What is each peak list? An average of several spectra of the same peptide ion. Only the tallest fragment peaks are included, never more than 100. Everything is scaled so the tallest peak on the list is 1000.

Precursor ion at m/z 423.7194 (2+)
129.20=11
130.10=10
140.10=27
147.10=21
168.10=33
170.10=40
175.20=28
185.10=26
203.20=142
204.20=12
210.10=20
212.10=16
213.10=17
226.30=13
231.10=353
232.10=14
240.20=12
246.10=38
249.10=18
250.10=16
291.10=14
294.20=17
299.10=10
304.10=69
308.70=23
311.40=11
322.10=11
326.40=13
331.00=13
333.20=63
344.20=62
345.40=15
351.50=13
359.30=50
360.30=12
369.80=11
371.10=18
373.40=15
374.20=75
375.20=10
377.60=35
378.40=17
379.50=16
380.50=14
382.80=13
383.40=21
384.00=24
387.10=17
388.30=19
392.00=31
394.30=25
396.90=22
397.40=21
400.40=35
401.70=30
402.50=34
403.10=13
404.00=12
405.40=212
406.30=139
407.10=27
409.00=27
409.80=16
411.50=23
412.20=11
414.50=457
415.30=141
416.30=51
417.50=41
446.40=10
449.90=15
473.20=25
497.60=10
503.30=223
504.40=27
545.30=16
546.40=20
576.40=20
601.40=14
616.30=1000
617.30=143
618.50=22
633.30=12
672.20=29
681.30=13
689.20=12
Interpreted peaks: 175.20 -> y1 +R; 246.10 -> y2 +A; 374.20 -> y3 +Q; 503.30 -> y4 +E; 616.30 -> y5 +L; 308.70 -> y5^2; 231.10 -> b2 +TE; 344.20 -> b3 +L; 473.20 -> b4 +E; 203.20 -> a2; 414.50 -> precursor-H2O^2; 375.20 -> y3 13C; 504.40 -> y4 13C; 617.30 -> y5 13C
Leading candidate: TELEQAR
Confidence: 0.99
Runners-up: none in contention
Formula: C34H59N11O14; Calculated mass: 845.4243 Da; Intensity explained: 57%; Protein's organism: Schizosaccharomyces pombe

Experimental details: Species of origin: Schizosaccharomyces pombe. Fragmentation method: CID. The fragment scans are low resolution (about ±0.5 m/z).